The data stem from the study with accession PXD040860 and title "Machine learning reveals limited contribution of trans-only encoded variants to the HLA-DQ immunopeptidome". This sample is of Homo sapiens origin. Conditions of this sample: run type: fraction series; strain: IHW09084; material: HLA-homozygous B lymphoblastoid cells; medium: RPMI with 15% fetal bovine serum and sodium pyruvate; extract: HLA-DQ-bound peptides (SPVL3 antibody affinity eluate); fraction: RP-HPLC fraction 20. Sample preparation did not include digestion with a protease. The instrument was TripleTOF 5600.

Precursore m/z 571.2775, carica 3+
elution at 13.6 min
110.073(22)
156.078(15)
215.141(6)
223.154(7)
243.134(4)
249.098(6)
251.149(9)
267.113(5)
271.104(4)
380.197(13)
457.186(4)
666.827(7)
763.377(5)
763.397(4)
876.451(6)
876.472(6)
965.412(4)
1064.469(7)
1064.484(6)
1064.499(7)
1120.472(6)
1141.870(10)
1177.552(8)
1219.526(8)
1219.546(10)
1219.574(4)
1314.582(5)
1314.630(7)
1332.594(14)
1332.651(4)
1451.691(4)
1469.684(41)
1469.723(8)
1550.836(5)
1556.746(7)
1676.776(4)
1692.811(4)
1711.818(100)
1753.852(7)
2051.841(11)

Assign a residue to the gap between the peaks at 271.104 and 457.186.
A residue mass of 186.079, that of tryptophan (W), matches the observed gap of 186.082.

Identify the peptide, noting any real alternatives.
LEHLVQYRTDWDH, 99%

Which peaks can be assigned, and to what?
156.08  y1
271.10  y2
457.19  y3
1120.47  y8
1219.55  y9
1332.65  y10
666.83  y10(2+)
1469.68  y11
243.13  b2
380.20  b3
1556.75  b12
1314.63  y10-H2O
1451.69  y11-H2O
215.14  a2
1711.82  precursor
110.07  imm(H)

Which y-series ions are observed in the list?
y1, y2, y3, y8, y9, y10 and y11.

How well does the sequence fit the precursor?
theoretical_mz=571.2777; error=-0.4 ppm.

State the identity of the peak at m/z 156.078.
The peak at m/z 156.078 belongs to y1, i.e. the last residue (H), charge 1+.